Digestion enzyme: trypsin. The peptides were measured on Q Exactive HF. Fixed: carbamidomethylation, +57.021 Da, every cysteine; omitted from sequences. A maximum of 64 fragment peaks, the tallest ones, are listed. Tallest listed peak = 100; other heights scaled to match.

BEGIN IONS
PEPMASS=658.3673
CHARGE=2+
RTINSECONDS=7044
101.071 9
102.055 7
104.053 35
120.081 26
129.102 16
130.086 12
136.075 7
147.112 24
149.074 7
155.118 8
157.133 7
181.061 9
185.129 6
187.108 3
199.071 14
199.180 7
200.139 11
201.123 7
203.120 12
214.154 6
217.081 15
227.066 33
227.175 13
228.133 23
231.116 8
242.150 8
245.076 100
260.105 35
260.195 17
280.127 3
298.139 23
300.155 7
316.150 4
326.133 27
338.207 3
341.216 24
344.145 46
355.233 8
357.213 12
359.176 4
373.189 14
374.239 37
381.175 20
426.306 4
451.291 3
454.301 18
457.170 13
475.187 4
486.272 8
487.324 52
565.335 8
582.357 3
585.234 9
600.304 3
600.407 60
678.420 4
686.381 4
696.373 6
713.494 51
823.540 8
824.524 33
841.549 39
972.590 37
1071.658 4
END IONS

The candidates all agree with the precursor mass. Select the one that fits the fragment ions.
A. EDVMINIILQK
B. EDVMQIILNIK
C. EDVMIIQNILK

The answer is EDVMQIILNIK, option B.

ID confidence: near certain, 99%
Fragment assignments: 147.112 -> y1 +K, 260.195 -> y2 +I, 374.239 -> y3 +N, 487.324 -> y4 +L, 600.407 -> y5 +I, 713.494 -> y6 +I, 841.549 -> y7 +Q, 972.590 -> y8 +M, 1071.658 -> y9 +V, 245.076 -> b2 +ED, 344.145 -> b3 +V, 475.187 -> b4 +M, 129.102 -> y1-H2O, 130.086 -> y1-NH3, 357.213 -> y3-NH3, 824.524 -> y7-NH3, 227.066 -> b2-H2O, 326.133 -> b3-H2O, 457.170 -> b4-H2O, 585.234 -> b5-H2O, 102.055 -> a1, 217.081 -> a2, 316.150 -> a3, 199.180 -> int II-CO, 200.139 -> int LN-CO, 203.120 -> int VM-CO, 214.154 -> int QI-CO, 227.175 -> int II, 228.133 -> int LN, 231.116 -> int VM, 242.150 -> int QI, 260.105 -> int MQ, 341.216 -> int ILN, 355.233 -> int QII, 359.176 -> int VMQ, 373.189 -> int MQI, 454.301 -> int IILN, 486.272 -> int MQII, 101.071 -> imm Q, 104.053 -> imm M